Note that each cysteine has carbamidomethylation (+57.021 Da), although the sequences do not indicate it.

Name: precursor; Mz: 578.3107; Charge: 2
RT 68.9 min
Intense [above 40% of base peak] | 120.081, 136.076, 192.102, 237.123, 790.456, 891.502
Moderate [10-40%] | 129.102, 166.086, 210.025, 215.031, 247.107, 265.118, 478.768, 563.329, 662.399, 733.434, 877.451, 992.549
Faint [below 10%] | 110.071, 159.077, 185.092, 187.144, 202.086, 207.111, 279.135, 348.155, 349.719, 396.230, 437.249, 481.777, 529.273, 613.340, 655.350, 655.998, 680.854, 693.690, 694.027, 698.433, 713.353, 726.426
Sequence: YTTGAVRQIF
Certainty: high
Mods: none | Calculated monoisotopic mass: 1154.6084 Da | Precursor error: -1.3 ppm | Explained intensity: 69% | Bond coverage: 8 of 9 | Protein match: Myelin proteolipid protein (PLP1, P60201) | Location: 92-101 | Taxon: Homo sapiens | Precursor neutral mass: 1154.607 Da
Identified fragments: y1 166.086; y4 563.329; y5 662.399; y6 733.434; y7 790.456; y8 891.502; y9 992.549; b2 265.118; b8 877.451; y8-H2O++ 437.249; b2-H2O 247.107; b3-H2O 348.155; a2 237.123; TG internal 159.077; imm(F) 120.081; imm(Y) 136.076

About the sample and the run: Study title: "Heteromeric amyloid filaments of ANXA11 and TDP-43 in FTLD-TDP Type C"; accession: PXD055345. Derived from Homo sapiens. Experimental condition: material: prefrontal cortex, sarkosyl-insoluble filament extract; clinical group: FTLD-TDP type C; extract: sarkosyl-insoluble, chymotrypsin digest; fraction: 4. Proteins were proteolysed with chymotrypsin. How were the spectra acquired? On Q Exactive Plus, using HCD.